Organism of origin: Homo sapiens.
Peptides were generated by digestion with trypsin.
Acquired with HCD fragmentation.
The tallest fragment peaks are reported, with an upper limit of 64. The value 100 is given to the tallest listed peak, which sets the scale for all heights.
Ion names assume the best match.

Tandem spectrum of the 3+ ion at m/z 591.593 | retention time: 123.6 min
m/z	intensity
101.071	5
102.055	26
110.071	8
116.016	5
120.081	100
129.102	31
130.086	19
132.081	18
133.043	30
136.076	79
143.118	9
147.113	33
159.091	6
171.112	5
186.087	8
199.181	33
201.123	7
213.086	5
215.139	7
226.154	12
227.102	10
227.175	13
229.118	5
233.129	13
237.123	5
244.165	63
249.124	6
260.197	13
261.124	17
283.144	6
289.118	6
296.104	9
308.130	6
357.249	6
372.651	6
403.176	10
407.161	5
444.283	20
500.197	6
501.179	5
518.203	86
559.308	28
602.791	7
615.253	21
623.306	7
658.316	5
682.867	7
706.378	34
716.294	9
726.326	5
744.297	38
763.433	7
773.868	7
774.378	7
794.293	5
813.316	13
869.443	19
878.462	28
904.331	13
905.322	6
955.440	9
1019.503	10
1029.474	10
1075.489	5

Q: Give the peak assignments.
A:
m/z 120.08: Imm-F
m/z 518.20: b4
m/z 136.08: Imm-Y
m/z 244.17: y2
m/z 744.30: b6
m/z 706.38: y6
m/z 147.11: y1
m/z 129.10: y1-H2O
m/z 133.04: Imm-C(cam)
m/z 559.31: y5
m/z 102.06: Imm-E
m/z 615.25: b5
m/z 444.28: y4
m/z 869.44: y7
m/z 130.09: y1-NH3
m/z 904.33: b7
m/z 226.15: y2-H2O
m/z 403.18: b3
m/z 1029.47: y8
m/z 227.10: PE internal
m/z 201.12: SL internal
m/z 372.65: b6++
m/z 357.25: y3
m/z 308.13: b5++
m/z 500.20: b4-H2O
m/z 213.09: DP internal
m/z 501.18: b4-NH3

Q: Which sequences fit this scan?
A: RMDDPEC[+57.0215]YFN[+0.9840]SLPK - 0.99

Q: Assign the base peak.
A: The signal at m/z 120.081 is annotated Imm-F: the immonium ion of phenylalanine.